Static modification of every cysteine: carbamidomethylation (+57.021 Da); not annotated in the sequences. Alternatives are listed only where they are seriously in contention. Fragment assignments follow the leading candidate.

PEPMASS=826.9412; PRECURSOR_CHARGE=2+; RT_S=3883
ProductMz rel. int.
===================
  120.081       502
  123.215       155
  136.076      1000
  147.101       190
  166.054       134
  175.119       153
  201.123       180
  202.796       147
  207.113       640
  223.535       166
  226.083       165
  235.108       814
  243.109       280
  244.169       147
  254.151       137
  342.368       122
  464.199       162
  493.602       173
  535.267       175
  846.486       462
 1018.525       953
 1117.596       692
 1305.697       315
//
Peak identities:
mz,ion
175.119,y1 +R
535.267,y4 +CLS
846.486,y7 +IVV
1018.525,y9 +GD
1117.596,y10 +V
1305.697,y12 +ST
235.108,b2 +AY
207.113,a2
201.123,internal-LS
136.076,imm(Y)
Peptide call: AYLSTVGDIVVCLSR
Certainty: 0.99
Could also be: none
PTMs: only the fixed ones
Molecular formula: C72H121N19O23S
Theoretical neutral mass: 1651.8603 Da
Precursor error: +4.5 ppm
Matched intensity: 68%
Cleavages seen: 7 of 14
Protein: Methyl-accepting chemotaxis protein (TPE_0434, S5ZS85)
Protein positions: 170-184
Order not shown by the fragments: A1-Y2, S4-T5, G7-D8, I9-V11, C12-S14

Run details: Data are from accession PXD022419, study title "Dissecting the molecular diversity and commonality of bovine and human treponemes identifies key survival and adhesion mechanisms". Sample conditions: organism: Treponema pedis; material: cell pellet. Proteins were digested with trypsin. Instrument used: Q Exactive.